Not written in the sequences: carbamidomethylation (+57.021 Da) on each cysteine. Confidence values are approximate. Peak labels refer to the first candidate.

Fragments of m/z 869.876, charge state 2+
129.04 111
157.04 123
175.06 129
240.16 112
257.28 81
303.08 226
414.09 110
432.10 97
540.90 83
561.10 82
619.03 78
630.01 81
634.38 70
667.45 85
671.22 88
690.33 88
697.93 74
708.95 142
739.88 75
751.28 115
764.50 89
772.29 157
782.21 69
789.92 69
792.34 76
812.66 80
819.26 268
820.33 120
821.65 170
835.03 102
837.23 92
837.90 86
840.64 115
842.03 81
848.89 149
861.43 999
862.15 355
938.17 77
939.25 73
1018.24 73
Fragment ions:
  819.26 b6
  303.08 y2
  175.06 y1
  157.04 y1-H2O
  820.33 b6 iso1
  129.04 a1
  414.09 b3
  432.10 y3
  690.33 b5
  561.10 y4
  1018.24 b8
Peptide matches:
1) RQEEFEAQCEEQR [99%]
Mods: only the fixed ones | Molecular formula: C69H107N23O28S | Calculated mass: 1737.7377 Da | Explained intensity: 27% | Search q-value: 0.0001 | Taxon: Drosophila melanogaster | Neutral mass: 1737.737 Da | Order taken from the database: R1-E3, E4-F5, A7-Q8

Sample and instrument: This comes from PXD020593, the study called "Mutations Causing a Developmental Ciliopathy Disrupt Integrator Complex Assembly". The study's record names Drosophila melanogaster and Homo sapiens. Conditions of this sample: strain: S2. The digestion used trypsin. Instrument | Orbitrap Fusion. Low-resolution MS/MS; allow 0.5 m/z on fragment masses.